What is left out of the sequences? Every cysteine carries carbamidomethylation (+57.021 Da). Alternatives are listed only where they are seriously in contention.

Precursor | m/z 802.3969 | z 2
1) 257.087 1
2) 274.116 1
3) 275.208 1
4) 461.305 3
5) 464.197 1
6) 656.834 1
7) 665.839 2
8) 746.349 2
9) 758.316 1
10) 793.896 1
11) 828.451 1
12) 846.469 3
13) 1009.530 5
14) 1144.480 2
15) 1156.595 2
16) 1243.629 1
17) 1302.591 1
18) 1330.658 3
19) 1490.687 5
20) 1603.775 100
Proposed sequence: LCSSFYQQESVKK, confident
Modifications: only the fixed ones; Elemental formula: C70H110N18O23S; Error: +5.0 ppm; Explained intensity: 93%; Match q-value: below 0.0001; Protein: Molecular chaperone HSP90 family-like protein (Fjoh_2572, A5FGS4); Position in protein: 382-394; Organism: Flavobacterium johnsoniae
Assigned peaks: 275.21 y2 | 461.31 y4 | 846.47 y7 | 1009.53 y8 | 1156.60 y9 | 1243.63 y10 | 1330.66 y11 | 665.84 y11++ | 1490.69 y12 | 758.32 b6 | 828.45 y7-H2O | 656.83 y11-H2O++ | 1603.78 precursor

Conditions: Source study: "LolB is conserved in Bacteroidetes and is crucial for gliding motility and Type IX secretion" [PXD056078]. Sample organism: Flavobacterium johnsoniae. Enzyme: trypsin. The spectra were recorded on timsTOF Pro.